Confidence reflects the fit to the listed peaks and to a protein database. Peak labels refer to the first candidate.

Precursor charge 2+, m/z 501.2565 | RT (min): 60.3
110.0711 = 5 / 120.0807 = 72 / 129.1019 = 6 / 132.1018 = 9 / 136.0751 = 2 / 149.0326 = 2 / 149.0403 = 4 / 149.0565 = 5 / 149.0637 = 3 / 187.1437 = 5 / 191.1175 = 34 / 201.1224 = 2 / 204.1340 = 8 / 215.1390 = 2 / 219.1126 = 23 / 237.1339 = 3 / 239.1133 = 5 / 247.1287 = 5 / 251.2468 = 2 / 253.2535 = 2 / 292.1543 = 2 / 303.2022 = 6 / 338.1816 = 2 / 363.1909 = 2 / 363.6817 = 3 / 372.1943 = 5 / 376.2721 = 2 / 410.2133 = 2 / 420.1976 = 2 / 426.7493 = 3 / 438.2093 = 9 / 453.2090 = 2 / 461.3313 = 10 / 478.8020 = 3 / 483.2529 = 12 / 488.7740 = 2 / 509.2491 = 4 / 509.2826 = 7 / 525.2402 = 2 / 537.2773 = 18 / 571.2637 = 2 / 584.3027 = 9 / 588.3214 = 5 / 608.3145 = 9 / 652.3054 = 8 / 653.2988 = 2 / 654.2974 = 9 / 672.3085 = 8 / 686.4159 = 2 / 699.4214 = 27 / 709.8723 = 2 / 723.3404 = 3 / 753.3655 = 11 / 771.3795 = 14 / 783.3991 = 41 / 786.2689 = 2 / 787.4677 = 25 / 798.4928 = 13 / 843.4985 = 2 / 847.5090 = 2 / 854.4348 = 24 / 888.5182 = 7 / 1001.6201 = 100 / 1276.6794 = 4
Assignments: 132.1018: y1 | 247.1287: y2 | 483.2529: y4 | 584.3027: y5 | 783.3991: y7 | 854.4348: y8 | 219.1126: b2 | 191.1175: a2 | 338.1816: int(THV) | 438.2093: int(AQTH) | 453.2090: int(THVD) | 110.0711: Imm-H | 120.0807: Imm-F
Shortlist:
  FAAQTHVDL, 99%
Mass error: +0.7 ppm
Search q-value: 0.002
Protein match: dTDP-D-glucose 4,6-dehydratase (TGDS, O95455)
Measured neutral mass: 1000.498 Da

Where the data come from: Origin (species): Homo sapiens. Cells lysed, HLA-I complexes immunoprecipitated with W6/32, peptides acid-eluted, RP-HPLC fractionated (odd/even pools without beta2-microglobulin), label-free LC-MS/MS on Orbitrap Fusion Lumos with de novo sequencing. Sample details: strain: CD4.221 HLA-C*03:03 transfectant; material: B cell line cells; treatment: HIV-1 NL4-3 infection; extract: HLA class I-bound peptides (W6/32 immunoprecipitation). Note that the peptides were measured with no protease digestion. Acquired on Orbitrap Fusion Lumos.